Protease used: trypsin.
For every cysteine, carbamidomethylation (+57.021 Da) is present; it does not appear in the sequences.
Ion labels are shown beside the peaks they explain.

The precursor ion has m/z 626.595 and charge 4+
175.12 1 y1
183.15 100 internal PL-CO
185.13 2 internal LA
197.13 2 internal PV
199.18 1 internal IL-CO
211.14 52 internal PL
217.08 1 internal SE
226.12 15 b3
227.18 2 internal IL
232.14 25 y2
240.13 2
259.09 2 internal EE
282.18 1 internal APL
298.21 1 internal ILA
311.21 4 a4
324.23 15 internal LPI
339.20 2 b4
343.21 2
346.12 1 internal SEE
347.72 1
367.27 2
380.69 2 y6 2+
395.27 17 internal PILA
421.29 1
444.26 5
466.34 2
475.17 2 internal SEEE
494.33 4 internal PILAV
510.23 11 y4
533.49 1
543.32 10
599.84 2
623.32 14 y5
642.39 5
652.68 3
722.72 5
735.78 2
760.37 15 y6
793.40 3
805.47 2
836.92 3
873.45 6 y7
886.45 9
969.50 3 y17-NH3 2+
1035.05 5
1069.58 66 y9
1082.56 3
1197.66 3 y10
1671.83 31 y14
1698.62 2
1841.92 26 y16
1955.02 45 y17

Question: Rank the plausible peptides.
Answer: GAPLPILAVSEEEKPVIHLYDGR - 0.99

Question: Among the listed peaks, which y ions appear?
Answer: y1, y2, y4, y5, y6, y7, y9, y10, y14, y16 and y17.

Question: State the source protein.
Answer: Peptidyl-prolyl cis-trans isomerase-like 1 (SMACR_08479, A0A8S8ZM79), residues 177 to 199.

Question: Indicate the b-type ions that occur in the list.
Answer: b3 and b4.